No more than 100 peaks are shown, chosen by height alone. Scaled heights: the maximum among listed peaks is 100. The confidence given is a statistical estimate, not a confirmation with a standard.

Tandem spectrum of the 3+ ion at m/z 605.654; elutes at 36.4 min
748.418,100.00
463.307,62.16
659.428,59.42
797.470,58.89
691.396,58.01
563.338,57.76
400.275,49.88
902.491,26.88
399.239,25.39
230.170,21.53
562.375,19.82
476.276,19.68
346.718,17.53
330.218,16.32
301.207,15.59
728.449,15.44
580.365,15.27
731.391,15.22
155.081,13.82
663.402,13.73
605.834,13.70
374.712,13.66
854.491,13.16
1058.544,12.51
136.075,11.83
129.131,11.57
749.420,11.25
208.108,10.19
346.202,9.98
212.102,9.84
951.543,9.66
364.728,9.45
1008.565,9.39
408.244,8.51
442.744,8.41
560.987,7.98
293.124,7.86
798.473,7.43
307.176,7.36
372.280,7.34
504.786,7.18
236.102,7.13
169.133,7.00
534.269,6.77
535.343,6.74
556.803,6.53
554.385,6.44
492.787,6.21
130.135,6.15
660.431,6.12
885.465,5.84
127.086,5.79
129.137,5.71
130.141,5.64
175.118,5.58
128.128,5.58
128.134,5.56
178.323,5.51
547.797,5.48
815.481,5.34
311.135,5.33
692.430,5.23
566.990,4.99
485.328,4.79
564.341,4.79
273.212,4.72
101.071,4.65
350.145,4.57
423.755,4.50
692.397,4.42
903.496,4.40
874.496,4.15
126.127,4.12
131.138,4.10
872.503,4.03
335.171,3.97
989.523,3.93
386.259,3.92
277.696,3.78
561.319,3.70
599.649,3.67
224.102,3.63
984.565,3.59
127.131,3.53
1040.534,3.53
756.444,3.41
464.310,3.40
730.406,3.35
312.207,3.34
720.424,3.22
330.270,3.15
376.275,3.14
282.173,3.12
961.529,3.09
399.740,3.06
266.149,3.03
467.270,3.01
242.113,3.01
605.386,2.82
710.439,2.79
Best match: [+229.1629]-AVYQGPGSS[+79.9663]PVK[+229.1629]S (very high, 99%)
Calculated mass: 1813.9381 Da | Explained intensity: 66% | Backbone bonds with an ion: 10 of 12 | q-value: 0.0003 | Source protein: Catechol O-methyltransferase (Comt, O88587) | Measured neutral mass: 1813.940 Da
Ions assigned:
* 748.418 = b5
* 463.307 = y2
* 659.428 = y4
* 691.396 = b4
* 563.338 = b3
* 400.275 = b2
* 902.491 = b7
* 230.170 = tag ion
* 562.375 = y3
* 330.218 = y4++
* 301.207 = b1
* 728.449 = y5-H3PO4
* 731.391 = b5-NH3
* 155.081 = int. GP
* 663.402 = a4
* 1058.544 = b9-H3PO4
* 136.075 = Imm-Y
* 129.131 = reporter ion
* 749.420 = b5 iso1
* 212.102 = int. GPG
* 364.728 = y5-H3PO4++
* 408.244 = y6-H3PO4++
* 372.280 = a2
* 534.269 = y8++
* 535.343 = a3
* 554.385 = int. PVK[+229.1629]
* 130.135 = reporter ion
* 660.431 = y4 iso1
* 885.465 = b7-NH3
* 127.086 = int. GP-CO
* 129.137 = reporter ion
* 130.141 = reporter ion
* 128.128 = reporter ion
* 128.134 = reporter ion
* 815.481 = y6-H3PO4
* 564.341 = b3 iso1
* 273.212 = a1
* 101.071 = Imm-Q
* 692.397 = b4 iso1
* 903.496 = b7 iso1
* 874.496 = a7
* 126.127 = reporter ion
* 131.138 = reporter ion
* 872.503 = y7-H3PO4
* 989.523 = b8
* 599.649 = parent-H2O+++
* 224.102 = int. PGS-H2O
* 127.131 = reporter ion
* 464.310 = y2 iso1
* 730.406 = b5-H2O
* 720.424 = a5
* 961.529 = a8
* 242.113 = int. PGS

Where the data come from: Sampled organism(s): Mus musculus. The study asks how the natural compound Corylin delays aging in mice, using proteome, phosphoproteome and lysine acetylome profiling of quadriceps, kidney and liver from male and female mice. Young, aged, and aged Corylin-treated mice are compared, with samples multiplexed by TMT 10-plex labeling alongside a pooled reference channel. These runs are the phosphoproteome part. Recorded for this sample: strain: C57BL/6J; material: quadriceps muscle; extract: TiO2 phosphopeptide enrichment (acetyl-lysine flow-through); sex: female; mixed groups: young, aged, aged + Corylin, pooled reference. Digested with trypsin. Acquisition was done on Orbitrap Fusion Lumos.